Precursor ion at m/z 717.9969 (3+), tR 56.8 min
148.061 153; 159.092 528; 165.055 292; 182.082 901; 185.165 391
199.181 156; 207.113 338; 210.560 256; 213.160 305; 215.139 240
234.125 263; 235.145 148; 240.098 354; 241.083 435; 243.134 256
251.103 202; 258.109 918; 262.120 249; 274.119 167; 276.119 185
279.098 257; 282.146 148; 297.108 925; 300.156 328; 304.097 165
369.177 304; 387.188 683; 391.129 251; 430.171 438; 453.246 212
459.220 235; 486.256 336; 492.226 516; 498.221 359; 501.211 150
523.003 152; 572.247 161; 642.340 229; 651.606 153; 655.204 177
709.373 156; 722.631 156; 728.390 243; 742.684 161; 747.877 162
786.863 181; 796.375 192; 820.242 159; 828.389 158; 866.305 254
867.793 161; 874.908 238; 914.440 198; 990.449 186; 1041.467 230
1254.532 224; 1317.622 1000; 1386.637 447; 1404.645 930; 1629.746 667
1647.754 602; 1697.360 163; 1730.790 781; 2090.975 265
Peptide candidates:
- EYHAATRPDYISWGTQEQ | confident, 99%
Calculated mass: 2150.9657 Da
Explained intensity: 37%
Bond coverage: 9 of 17
Protein match: Tubulin gamma-1 chain (TUBG1, P23258)
Residues: 434-451
Precursor neutral mass: 2150.969 Da
Residues whose order the peaks leave open: E1-H3, T6-D9, Y10-I11, W13-G14, E17-Q18
Matched peaks: Imm-W (159.092); b4(2+) (251.103); y2-18 (258.109); y2 (276.119); b3 (430.171); b4 (501.211); b5 (572.247); b13-18(2+) (786.863); b15(2+) (874.908); b9 (1041.467); b11 (1317.622); b12-18 (1386.637); b12 (1404.645); b14-18 (1629.746); b14 (1647.754); b15-18 (1730.790)

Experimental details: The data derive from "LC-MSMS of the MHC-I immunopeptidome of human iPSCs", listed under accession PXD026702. The sample derives from Homo sapiens. The study profiles MHC class I-presented peptides of human induced pluripotent stem cells to find pluripotency-associated peptides that could serve as shared tumor-specific antigens. Three iPSC lines were analysed either untreated or after interferon gamma treatment to raise MHC-I levels, each in two technical injections. Conditions of this sample: strain: Fibro-iPSC; material: cells; treatment: untreated; extract: MHC class I immunoprecipitation (W6/32). No protease was added before measurement. Recorded on Q Exactive HF.